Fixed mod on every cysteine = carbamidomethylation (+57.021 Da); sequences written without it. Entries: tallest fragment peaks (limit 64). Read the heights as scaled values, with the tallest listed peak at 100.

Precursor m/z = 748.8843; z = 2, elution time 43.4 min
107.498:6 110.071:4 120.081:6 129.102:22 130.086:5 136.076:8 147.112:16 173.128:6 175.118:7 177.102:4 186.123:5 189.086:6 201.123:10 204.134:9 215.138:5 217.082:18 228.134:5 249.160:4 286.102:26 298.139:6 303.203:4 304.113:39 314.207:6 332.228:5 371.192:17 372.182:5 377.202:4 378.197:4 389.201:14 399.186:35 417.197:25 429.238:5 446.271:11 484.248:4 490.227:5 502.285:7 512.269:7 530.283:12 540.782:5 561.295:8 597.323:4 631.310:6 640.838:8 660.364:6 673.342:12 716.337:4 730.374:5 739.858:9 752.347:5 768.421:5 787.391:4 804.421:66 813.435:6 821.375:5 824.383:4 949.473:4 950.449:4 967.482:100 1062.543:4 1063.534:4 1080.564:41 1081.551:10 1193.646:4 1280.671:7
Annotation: 147.112 [y1 +K] | 332.228 [y3 +GK] | 446.271 [y4 +N] | 561.295 [y5 +D] | 660.364 [y6 +V] | 804.421 [y8 +GS] | 967.482 [y9 +Y] | 484.248 [y9++] | 1080.564 [y10 +L] | 540.782 [y10++] | 1193.646 [y11 +L] | 597.323 [y11++] | 1280.671 [y12 +S] | 640.838 [y12++] | 217.082 [b2 +TD] | 304.113 [b3 +S] | 417.197 [b4 +L] | 530.283 [b5 +L] | 129.102 [y1-H2O] | 130.086 [y1-NH3] | 429.238 [y4-NH3] | 730.374 [y7-NH3] | 787.391 [y8-NH3] | 949.473 [y9-H2O] | 950.449 [y9-NH3] | 1062.543 [y10-H2O] | 1063.534 [y10-NH3] | 286.102 [b3-H2O] | 399.186 [b4-H2O] | 512.269 [b5-H2O] | 189.086 [a2] | 389.201 [a4] | 502.285 [a5] | 173.128 [internal SL-CO] | 186.123 [internal GK] | 201.123 [internal SL] | 314.207 [internal SLL] | 136.076 [Imm-Y]
Candidate sequences: {"TDSLLYGSVDNGKK": "98%"}
Chemical formula: C64H105N17O24 | Explained intensity: 78% | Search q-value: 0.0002 | Source protein: Clu domain-containing protein (Mp_6g08800, A0AAF6BQ08) | Position in protein: 639-652 | Order not shown by the fragments: T1-D2, G7-S8, G12-K13

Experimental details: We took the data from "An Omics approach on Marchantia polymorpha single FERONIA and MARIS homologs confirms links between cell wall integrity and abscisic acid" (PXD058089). Source organism: Marchantia polymorpha. The sample: run type: fraction series; material: thallus with rhizoids; pooled conditions: Tak-1, Tak-2, Mpfer-1, Mpmri-1; extract: strong cation exchange fractionation; fraction: SCX fraction 5. Proteins were digested with trypsin. Run on Q Exactive Plus, fragmented with HCD.